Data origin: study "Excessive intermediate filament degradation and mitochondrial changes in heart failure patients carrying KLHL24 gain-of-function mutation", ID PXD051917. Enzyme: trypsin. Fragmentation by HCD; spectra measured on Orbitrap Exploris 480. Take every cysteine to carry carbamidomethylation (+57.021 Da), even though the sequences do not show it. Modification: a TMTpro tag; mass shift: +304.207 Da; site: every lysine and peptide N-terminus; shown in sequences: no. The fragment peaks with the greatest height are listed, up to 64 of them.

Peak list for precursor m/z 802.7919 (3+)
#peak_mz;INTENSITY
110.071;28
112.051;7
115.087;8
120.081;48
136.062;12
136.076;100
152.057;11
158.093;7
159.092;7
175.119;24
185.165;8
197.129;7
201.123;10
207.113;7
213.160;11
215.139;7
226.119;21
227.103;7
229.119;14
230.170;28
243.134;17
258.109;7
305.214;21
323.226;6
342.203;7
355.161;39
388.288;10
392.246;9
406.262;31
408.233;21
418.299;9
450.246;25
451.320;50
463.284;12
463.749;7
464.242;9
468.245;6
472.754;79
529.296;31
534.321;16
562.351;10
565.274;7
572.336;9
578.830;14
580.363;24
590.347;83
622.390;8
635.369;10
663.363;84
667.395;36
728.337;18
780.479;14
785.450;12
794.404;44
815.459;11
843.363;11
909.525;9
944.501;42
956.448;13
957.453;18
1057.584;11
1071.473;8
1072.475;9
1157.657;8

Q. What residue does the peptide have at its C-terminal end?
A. Lysine (K)

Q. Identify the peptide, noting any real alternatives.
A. TPSPQEIVLEVELSEK
Probability: 0.99

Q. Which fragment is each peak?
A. 305.21 is intact tag, 342.20 is internal EIV, 355.16 is internal PQE, 406.26 is b1, 451.32 is y1, 468.25 is internal PQEI, 562.35 is a3, 572.34 is b3-H2O, 580.36 is y2, 590.35 is b3, 667.40 is y3, 780.48 is y4, 815.46 is b5, 909.53 is y5, 944.50 is b6, 1057.58 is b7
Another precursor seems to contribute: SAAEMYGSSFDLDYDFQR (3+), giving 175.12 is y1, 450.25 is y3, 463.28 is b2, 534.32 is b3, 565.27 is y4, 663.36 is b4, 728.34 is y5, 794.40 is b5, 843.36 is y6, 956.45 is y7, 1071.47 is y8